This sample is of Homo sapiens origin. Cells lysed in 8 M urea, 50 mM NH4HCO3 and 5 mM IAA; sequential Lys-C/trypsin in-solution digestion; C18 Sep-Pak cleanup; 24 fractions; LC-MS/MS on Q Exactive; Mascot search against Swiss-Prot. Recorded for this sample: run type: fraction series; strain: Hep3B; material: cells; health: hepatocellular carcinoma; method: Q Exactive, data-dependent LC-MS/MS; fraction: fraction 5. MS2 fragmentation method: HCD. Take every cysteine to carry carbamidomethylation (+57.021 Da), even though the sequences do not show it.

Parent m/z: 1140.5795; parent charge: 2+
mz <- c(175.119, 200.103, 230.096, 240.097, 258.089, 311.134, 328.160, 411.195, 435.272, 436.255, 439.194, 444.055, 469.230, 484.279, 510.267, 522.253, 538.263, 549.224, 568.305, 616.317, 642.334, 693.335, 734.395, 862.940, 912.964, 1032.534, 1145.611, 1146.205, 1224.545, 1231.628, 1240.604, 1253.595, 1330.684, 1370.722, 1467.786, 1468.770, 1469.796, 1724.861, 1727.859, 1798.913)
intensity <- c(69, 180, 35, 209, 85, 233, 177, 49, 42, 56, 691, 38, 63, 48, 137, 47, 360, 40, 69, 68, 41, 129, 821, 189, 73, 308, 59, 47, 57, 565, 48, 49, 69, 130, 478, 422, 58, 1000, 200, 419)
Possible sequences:
1. QQAQVPCPPQLPEEELFLR with an M+1 precursor, 0.90
Mods: only the fixed ones
Calculated monoisotopic mass: 2278.1416 Da
Protein match: Separin (ESPL1, Q14674)
Organism: Homo sapiens
Order not shown by the fragments: Q1-A3, Q4-V5, P6-C7, P9-Q10, P12-L16, F17-L18
Fragment ions:
1724.861,y_14
734.395,y_12 2+
439.194,b_4-NH3
1467.786,y_12
538.263,b_5-NH3
1032.534,y_8
311.134,b_3-NH3
240.097,b_2-NH3
862.940,y_14 2+
200.103,int(QA)
328.160,b_3
1370.722,y_11
693.335,int(PCPPQL)
258.089,int(PC)
175.119,y_1
469.230,int(LPEE)
1145.611,y_9
436.255,int(PPQL)
435.272,y_3
230.096,int(PC-CO)